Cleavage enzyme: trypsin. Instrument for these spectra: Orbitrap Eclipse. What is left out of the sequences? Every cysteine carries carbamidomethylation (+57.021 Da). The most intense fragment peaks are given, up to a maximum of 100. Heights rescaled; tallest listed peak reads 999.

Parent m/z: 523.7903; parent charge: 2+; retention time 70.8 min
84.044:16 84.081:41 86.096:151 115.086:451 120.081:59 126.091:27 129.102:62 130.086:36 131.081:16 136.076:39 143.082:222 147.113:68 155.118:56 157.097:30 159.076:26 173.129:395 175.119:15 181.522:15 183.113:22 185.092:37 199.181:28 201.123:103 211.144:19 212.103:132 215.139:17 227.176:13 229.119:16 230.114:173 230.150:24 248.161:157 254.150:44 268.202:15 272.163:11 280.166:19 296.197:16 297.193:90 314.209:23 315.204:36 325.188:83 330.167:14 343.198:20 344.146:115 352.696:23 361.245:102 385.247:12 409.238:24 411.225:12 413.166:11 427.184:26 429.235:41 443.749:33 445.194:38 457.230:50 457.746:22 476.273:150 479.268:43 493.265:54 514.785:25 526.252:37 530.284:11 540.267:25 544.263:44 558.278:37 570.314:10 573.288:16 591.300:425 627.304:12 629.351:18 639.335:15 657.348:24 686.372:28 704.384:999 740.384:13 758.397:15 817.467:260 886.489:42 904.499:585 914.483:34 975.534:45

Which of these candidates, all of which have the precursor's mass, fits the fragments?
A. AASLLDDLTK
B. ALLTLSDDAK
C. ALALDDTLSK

Option A, AASLLDDLTK.

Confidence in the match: 99%
Fragment ions: immonium K-NH3 84.081 | immonium L/I 86.096 | a2 115.086 | y1-H2O 129.102 | y1-NH3 130.086 | internal AS-CO 131.081 | b2 143.082 | y1 147.113 | internal AS 159.076 | internal SL-CO 173.129 | internal SL-H2O 183.113 | internal LL-CO 199.181 | internal SL 201.123 | b3-H2O 212.103 | internal LT 215.139 | internal LL 227.176 | internal LD 229.119 | b3 230.114 | y2-H2O 230.150 | y2 248.161 | internal ASL-H2O 254.150 | internal ASL 272.163 | internal SLL-H2O 296.197 | internal SLL 314.209 | a4 315.204 | b4-H2O 325.188 | internal DLT 330.167 | b4 343.198 | internal LDD 344.146 | y6 2+ 352.696 | y3 361.245 | internal ASLL 385.247 | y7 2+ 409.238 | internal SLLD 429.235 | y8-H2O 2+ 443.749 | internal DDLT 445.194 | internal LLDD 457.230 | y4 476.273 | y9-H2O 2+ 479.268 | parent-H2O 2+ 514.785 | y5-H2O 573.288 | y5 591.300 | y6-H2O 686.372 | y6 704.384 | y7 817.467 | y8-H2O 886.489 | y8 904.499 | y9 975.534